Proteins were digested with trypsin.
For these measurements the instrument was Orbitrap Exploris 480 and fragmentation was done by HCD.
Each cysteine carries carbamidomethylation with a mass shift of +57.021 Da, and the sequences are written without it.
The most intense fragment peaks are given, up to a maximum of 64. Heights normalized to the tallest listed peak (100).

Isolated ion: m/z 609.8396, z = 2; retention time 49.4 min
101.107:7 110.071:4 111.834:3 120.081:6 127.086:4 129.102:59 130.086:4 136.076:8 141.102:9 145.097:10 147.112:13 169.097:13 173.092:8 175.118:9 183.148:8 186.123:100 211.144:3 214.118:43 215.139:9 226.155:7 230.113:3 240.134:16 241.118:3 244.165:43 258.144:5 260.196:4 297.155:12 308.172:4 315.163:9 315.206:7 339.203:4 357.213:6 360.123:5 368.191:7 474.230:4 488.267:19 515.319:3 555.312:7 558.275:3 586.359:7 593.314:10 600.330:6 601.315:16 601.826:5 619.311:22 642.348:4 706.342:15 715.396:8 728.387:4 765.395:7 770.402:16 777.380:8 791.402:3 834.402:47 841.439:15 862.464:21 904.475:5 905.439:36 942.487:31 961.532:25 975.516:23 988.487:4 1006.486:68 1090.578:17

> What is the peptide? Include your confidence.
KEVFEASLAPK (confident, 99%)

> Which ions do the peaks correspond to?
a1 at 101.107 | immonium F at 120.081 | y1-H2O at 129.102 | y1-NH3 at 130.086 | y1 at 147.112 | y2-H2O at 226.155 | b2-H2O at 240.134 | b2-NH3 at 241.118 | y2 at 244.165 | b2 at 258.144 | y3 at 315.206 | b3-H2O at 339.203 | b3 at 357.213 | b9²⁺ at 488.267 | y5 at 515.319 | y6 at 586.359 | y7 at 715.396 | b7 at 791.402 | y8 at 862.464 | b8 at 904.475 | y9 at 961.532 | b9 at 975.516 | y10 at 1090.578
Probable second peptide in the scan: NVTAGASPM[+15.9949]DIK (2+, m/z 610.30): b2 at 214.118 | y2 at 260.196 | b3 at 315.163 | y5 at 619.311 | y6 at 706.342 | y7 at 777.380 | y8 at 834.402 | y9 at 905.439 | y10 at 1006.486